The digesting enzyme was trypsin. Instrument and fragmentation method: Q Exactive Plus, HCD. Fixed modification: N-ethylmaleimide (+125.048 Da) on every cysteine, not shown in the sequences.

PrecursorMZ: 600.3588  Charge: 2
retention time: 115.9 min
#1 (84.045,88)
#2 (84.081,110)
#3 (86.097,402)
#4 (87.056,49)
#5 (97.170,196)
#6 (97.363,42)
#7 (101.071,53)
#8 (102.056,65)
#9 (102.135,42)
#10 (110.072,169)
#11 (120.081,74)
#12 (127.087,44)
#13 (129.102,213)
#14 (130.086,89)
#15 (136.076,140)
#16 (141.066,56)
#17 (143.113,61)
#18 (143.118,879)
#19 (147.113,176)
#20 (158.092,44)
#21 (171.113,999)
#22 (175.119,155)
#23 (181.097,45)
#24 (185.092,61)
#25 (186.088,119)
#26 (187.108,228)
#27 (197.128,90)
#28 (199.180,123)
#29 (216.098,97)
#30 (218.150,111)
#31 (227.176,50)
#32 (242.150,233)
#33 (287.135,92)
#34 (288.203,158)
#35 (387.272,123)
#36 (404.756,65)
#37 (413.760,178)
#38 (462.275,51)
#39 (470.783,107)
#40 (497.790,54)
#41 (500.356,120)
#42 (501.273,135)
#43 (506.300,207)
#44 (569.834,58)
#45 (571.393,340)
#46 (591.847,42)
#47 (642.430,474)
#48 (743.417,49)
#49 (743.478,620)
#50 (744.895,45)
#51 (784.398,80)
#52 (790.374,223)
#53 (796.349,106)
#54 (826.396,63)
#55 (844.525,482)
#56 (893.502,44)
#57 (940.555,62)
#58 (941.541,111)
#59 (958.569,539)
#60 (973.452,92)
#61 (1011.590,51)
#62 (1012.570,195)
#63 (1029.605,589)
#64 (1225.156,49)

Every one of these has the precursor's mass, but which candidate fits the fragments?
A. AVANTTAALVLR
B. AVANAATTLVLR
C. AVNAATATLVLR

Option A: AVANTTAALVLR. Ion types: b and y; matched: 12 for A, 9 for B and 7 for C.

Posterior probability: 0.99
Peak labels:
mz,ion
175.119,y1 +R
288.203,y2 +L
387.272,y3 +V
500.356,y4 +L
571.393,y5 +A
642.430,y6 +A
743.478,y7 +T
844.525,y8 +T
958.569,y9 +N
1029.605,y10 +A
171.113,b2 +AV
242.150,b3 +A
158.092,y1-NH3
413.760,y8-H2O++
940.555,y9-H2O
941.541,y9-NH3
470.783,y9-H2O++
1011.590,y10-H2O
1012.570,y10-NH3
506.300,y10-H2O++
143.118,a2
591.847,parent-NH3++
186.088,AN internal
216.098,NT internal
287.135,ANT internal
86.097,Imm-L/I
87.056,Imm-N